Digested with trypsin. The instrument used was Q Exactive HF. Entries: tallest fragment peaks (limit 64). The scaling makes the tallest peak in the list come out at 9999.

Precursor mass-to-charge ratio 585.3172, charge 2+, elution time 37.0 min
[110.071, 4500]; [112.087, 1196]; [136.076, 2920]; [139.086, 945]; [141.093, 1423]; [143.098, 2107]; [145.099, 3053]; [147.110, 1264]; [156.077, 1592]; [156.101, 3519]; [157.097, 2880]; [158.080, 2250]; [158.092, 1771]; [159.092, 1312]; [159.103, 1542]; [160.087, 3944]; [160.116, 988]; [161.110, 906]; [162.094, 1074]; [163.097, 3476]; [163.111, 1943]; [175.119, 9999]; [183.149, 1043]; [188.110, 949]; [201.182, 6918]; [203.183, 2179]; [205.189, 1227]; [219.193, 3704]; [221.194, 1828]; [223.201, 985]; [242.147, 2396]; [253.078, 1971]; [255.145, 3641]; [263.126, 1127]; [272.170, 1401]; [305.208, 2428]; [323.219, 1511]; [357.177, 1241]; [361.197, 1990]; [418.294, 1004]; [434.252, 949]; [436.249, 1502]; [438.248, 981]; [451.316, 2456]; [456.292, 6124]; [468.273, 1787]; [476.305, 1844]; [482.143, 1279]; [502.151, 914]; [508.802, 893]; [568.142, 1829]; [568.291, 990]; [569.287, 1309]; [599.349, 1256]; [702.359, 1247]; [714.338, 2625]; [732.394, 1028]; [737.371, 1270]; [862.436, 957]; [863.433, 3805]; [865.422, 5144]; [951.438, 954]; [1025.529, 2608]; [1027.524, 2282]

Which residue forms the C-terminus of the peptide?
Arginine, i.e. R.

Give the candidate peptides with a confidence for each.
(itraq8)-YMDLAPR (confidence 0.90)

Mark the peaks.
y1 175.12 | y4 456.29 | y2-NH3 255.15 | immonium Y 136.08 | b3 714.34 | b1 468.27 | y1-NH3 158.09 | y2 272.17 | y6 702.36 | immonium R-NH3 112.09